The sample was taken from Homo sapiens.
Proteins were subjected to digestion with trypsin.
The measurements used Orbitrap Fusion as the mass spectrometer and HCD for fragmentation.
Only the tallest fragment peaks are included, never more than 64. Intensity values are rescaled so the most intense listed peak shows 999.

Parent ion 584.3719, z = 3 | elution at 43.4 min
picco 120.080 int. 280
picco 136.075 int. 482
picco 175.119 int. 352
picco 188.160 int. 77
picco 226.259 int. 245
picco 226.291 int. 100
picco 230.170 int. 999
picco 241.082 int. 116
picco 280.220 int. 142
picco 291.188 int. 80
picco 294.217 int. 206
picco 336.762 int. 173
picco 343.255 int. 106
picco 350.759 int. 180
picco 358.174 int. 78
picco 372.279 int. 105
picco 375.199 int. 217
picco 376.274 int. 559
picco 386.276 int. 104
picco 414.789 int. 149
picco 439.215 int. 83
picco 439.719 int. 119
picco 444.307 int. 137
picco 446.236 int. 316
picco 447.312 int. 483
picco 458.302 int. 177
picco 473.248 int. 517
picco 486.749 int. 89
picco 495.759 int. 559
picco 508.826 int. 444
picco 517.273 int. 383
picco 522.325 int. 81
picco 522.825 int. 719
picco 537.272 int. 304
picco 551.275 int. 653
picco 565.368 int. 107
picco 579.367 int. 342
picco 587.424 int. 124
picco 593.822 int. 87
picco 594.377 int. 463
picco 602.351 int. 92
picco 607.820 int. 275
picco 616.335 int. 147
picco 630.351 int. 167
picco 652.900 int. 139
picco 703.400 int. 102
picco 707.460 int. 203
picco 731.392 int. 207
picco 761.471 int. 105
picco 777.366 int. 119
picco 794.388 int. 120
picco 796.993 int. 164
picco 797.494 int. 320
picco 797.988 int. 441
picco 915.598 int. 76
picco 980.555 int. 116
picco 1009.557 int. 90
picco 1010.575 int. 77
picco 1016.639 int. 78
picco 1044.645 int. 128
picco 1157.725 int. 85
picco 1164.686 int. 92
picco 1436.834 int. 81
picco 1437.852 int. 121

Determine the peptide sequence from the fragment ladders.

Precursor record: m/z 584.3719 | charge 3+ | neutral mass 1750.094 Da.

Start at 19.018 (water plus a proton) and follow the y series from the C-terminus:
y1 376.274: +357.256 = K(+229.16)
y2 447.312: +71.038 = A
y3 594.377: +147.065 = F
y4 707.460: +113.083 = L/I
y 980.555: +273.095 = a gap that may be C(+57.02) + L/I, or S + W (this step gives no order)
y 1164.686: +184.131 = a gap that may be A + L/I (this step gives no order)
End of the y ladder to MH+: 586.42 = K(+229.16) with the terminal +229.16

The b series goes from the N-terminus, and its starting value is a proton (1.007):
b1 587.424: +586.417 = K(+229.16) with the terminal +229.16
b 915.598: +328.174 = a gap, left open
b 1044.645: +129.047 = E
b 1157.725: +113.080 = L/I
From the final b ion to the whole peptide (MH+ minus water): 575.37 = a gap, left open

b 915.598 plus y 980.555 differs from the neutral mass plus two protons by 144.04 = a gap that may be G + S (this step gives no order)

From these steps alone: [TMT6plex]-K[TMT6plex]<gap 184.131><gap 144.04>ELFAK[TMT6plex]. Each L may be isoleucine.

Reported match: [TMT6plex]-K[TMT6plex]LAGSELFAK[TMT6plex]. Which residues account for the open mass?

Gap 184.131 -> LA (184.121)
Gap 144.04 -> GS (144.053)
The peptide's calculated mass is 1750.096 Da.

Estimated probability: 0.99
Ions assigned: [(120.08, "imm F"), (230.17, "cleaved tag"), (294.22, "b1^2"), (350.76, "b2^2"), (376.27, "y1"), (386.28, "b3^2"), (414.79, "b4^2"), (447.31, "y2"), (458.30, "b5^2"), (522.83, "b6^2"), (579.37, "b7^2"), (587.42, "b1"), (594.38, "y3"), (652.90, "b8^2"), (707.46, "y4"), (915.60, "b5"), (980.56, "y7"), (1044.65, "b6"), (1157.73, "b7"), (1164.69, "y9")]